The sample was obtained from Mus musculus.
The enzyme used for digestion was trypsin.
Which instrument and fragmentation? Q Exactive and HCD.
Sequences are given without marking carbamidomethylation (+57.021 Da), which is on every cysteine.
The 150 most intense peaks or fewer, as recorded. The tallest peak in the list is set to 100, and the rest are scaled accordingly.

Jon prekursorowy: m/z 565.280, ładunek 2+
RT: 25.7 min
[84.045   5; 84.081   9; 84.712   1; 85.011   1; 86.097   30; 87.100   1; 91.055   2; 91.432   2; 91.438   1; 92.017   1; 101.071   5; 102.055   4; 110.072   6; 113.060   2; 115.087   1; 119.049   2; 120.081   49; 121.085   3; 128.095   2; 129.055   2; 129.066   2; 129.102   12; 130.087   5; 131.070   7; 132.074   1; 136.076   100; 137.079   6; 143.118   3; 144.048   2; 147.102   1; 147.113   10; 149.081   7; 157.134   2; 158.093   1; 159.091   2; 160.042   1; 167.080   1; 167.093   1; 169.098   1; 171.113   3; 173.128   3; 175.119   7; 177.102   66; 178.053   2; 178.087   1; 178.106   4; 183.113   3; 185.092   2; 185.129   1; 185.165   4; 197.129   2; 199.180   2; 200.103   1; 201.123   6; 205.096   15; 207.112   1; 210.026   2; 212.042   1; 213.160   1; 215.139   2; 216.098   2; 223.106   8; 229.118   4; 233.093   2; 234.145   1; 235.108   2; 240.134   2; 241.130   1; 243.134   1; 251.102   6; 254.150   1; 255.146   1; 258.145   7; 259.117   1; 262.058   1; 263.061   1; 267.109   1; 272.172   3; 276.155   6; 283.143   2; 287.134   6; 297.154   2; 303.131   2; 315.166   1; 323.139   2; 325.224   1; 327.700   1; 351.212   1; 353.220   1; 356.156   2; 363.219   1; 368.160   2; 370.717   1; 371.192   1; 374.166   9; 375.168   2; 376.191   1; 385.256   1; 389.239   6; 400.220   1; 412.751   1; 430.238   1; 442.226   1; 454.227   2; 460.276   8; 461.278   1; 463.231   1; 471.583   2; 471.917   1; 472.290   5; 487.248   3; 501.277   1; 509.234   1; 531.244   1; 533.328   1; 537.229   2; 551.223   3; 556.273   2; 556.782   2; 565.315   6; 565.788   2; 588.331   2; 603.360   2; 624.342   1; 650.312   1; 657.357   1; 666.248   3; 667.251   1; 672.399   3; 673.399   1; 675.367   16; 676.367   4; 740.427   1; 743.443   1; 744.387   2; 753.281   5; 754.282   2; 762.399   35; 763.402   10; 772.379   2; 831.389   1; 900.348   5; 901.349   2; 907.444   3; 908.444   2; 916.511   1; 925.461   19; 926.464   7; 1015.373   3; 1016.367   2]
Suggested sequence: GFYSSQAIEK [99%]
PTMs: none
Molecular formula: C51H76N12O17
Theoretical neutral mass: 1128.5451 Da
Intensity explained: 71%
Bond coverage: 8 of 9
Species: Mus musculus
Neutral mass: 1128.545 Da
Residues whose order the peaks leave open: G1-F2
Peak annotations:
84.045 → immonium E-18
84.081 → immonium K-17
86.097 → immonium L/I
87.100 → immonium L/I isotope
101.071 → immonium Q
102.055 → immonium E
120.081 → immonium F
121.085 → immonium F isotope
129.102 → y1-18
130.087 → y1-17
136.076 → immonium Y
137.079 → immonium Y isotope
147.113 → y1
157.134 → internal AI-28
177.102 → a2
178.106 → a2 isotope
185.129 → internal AI
200.103 → internal QA
205.096 → b2
215.139 → internal IE-28
216.098 → internal SQ
223.106 → internal YS-28
233.093 → internal YS-18
243.134 → internal IE
251.102 → internal YS
258.145 → y2-18
276.155 → y2
287.134 → internal SQA
303.131 → internal SSQ
368.160 → b3
374.166 → internal SSQA
375.168 → internal SSQA isotope
389.239 → y3
400.220 → internal SQAI
442.226 → internal QAIE
454.227 → y8-18^2+
460.276 → y4
461.278 → y4 isotope
463.231 → y8^2+
556.273 → p-18^2+
588.331 → y5
657.357 → y6-18
675.367 → y6
676.367 → y6 isotope
744.387 → y7-18
762.399 → y7
763.402 → y7 isotope
907.444 → y8-18
908.444 → y8-18 isotope
925.461 → y8
926.464 → y8 isotope